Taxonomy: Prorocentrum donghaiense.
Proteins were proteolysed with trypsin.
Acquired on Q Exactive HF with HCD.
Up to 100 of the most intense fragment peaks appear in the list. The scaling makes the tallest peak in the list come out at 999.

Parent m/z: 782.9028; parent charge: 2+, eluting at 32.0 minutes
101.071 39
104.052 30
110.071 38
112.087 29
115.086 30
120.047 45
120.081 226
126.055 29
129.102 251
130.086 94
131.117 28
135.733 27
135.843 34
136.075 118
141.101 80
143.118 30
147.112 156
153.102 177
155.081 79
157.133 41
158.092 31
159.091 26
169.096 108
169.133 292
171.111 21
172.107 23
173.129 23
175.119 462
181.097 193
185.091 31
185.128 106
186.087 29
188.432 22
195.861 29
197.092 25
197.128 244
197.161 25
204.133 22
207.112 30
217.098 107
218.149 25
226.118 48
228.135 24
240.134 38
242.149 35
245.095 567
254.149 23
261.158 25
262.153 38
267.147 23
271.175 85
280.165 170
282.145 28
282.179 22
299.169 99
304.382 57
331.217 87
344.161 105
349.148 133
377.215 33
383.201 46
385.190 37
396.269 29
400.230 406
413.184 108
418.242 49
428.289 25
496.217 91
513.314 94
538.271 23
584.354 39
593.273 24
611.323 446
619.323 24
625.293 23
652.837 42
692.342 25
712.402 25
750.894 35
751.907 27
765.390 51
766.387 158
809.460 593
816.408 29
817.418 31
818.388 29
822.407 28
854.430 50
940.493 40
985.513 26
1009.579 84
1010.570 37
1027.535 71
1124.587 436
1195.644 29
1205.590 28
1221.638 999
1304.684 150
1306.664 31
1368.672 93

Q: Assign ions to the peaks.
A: 175.119 y1 +R | 400.230 y4 +PAG | 513.314 y5 +L | 584.354 y6 +A | 712.402 y7 +Q | 809.460 y8 +P | 1027.535 y10 +AM(+15.99) | 1124.587 y11 +P | 1221.638 y12 +P | 611.323 y12(2+) | 1368.672 y13 +M(+15.99) | 197.128 b2 +VP | 344.161 b3 +M(+15.99) | 538.271 b5 +PP | 158.092 y1-NH3 | 383.201 y4-NH3 | 1304.684 y13-CH4SO | 280.165 b3-CH4SO | 377.215 b4-CH4SO | 692.342 b7-CH4SO | 169.133 a2 | 141.101 int(PA-CO) | 157.133 int(AL-CO) | 169.096 int(PA) | 185.128 int(AL) | 217.098 int(PM(+15.99)-CO) | 226.118 int(PQ) | 245.095 int(PM(+15.99)) | 282.179 int(ALP) | 413.184 int(M(+15.99)PPA) | 101.071 immonium Q | 104.052 immonium M | 112.087 immonium R-NH3

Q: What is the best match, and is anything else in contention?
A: VPM(+15.99)PPAM(+15.99)PQALPAGR (firm, 99%)

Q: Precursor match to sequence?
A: Theoretical m/z = 782.9024, thus error = +0.6 ppm.

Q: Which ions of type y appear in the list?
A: y1, y4, y5, y6, y7, y8, y10, y11, y12 and y13.